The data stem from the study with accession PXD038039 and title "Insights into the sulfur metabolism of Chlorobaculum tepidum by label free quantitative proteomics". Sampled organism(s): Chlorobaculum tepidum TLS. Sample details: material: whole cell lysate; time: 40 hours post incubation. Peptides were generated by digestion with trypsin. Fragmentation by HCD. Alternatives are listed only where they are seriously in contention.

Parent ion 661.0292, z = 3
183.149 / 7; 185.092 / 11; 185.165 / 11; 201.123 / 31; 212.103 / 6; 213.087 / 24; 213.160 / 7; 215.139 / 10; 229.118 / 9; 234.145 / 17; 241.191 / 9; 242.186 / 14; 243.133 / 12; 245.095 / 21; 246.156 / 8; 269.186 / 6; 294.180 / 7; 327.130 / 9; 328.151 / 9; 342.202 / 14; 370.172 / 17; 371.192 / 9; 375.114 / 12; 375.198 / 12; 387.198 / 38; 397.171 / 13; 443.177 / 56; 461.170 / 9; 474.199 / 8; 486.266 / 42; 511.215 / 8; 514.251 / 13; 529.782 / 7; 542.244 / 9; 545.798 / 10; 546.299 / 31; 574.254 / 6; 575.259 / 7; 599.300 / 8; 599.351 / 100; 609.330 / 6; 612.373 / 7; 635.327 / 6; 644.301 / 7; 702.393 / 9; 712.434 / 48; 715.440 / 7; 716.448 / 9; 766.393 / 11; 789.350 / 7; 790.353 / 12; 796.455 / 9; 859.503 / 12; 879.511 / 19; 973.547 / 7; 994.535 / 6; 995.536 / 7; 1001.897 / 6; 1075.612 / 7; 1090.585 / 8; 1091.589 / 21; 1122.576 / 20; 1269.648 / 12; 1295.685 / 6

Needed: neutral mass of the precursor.
The calculation (m/z − 1.00728) × 3 returns 1980.066 Da.

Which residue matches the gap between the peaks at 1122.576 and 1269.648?
A residue mass of 147.068, that of phenylalanine (F), matches the observed gap of 147.072.

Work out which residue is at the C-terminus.
Residue: arginine (R).

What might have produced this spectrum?
LKIEQPSPDNFLIVPDR, high

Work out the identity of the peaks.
{"b4-17^2": 234.145, "b2": 242.186, "internal-PDN": 327.130, "y3-17": 370.172, "internal-IEQ": 371.192, "y3": 387.198, "internal-PSPD": 397.171, "internal-PDNF": 474.199, "y4": 486.266, "internal-PSPDN": 511.215, "y5": 599.351, "b5": 612.373, "b11^2": 635.327, "y6": 712.434, "b7": 796.455, "y7": 859.503, "y8": 973.547, "b10": 1122.576, "b11": 1269.648}

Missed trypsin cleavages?
Yes: after K2 (1 in all).

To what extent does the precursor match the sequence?
Against the calculated m/z of 661.0300, the error is -1.1 ppm.

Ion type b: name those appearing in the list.
b2, b5, b7, b10 and b11.

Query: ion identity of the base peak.
Peak m/z 599.351 -> y5: the last 5 residues (IVPDR), charge 1+.